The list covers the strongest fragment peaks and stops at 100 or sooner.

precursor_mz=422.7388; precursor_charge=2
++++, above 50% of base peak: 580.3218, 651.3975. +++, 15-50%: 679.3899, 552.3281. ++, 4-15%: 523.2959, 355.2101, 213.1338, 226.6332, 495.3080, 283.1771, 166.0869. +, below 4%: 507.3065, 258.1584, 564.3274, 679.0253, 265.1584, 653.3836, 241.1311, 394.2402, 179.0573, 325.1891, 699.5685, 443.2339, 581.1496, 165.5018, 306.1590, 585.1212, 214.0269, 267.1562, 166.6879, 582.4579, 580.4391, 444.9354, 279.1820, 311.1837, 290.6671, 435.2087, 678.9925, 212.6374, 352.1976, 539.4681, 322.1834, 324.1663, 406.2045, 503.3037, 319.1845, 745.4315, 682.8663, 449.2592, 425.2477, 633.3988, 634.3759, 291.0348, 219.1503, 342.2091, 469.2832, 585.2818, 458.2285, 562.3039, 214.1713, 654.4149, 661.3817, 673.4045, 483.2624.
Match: RTPPAGVF [98%]
PTMs: none
Formula: C39H61N11O10
Calculated mass: 843.4603 Da
Error: +3.3 ppm
Share of listed intensity explained: 73%
Bonds covered: 6 of 7
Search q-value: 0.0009
Order not fixed by the main ion series: R1-T2
Assigned peaks: 166.0869: y1; 226.6332: b4 2+; 241.1311: b2-NH3; 258.1584: b2; 265.1584: y2; 290.6671: b6 2+; 325.1891: internal PAGV; 355.2101: b3; 495.3080: a5; 523.2959: b5; 552.3281: a6; 562.3039: b6-H2O; 580.3218: b6; 651.3975: a7; 661.3817: b7-H2O; 679.3899: b7

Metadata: Enzymatic digestion was performed using trypsin. Recorded on impact II.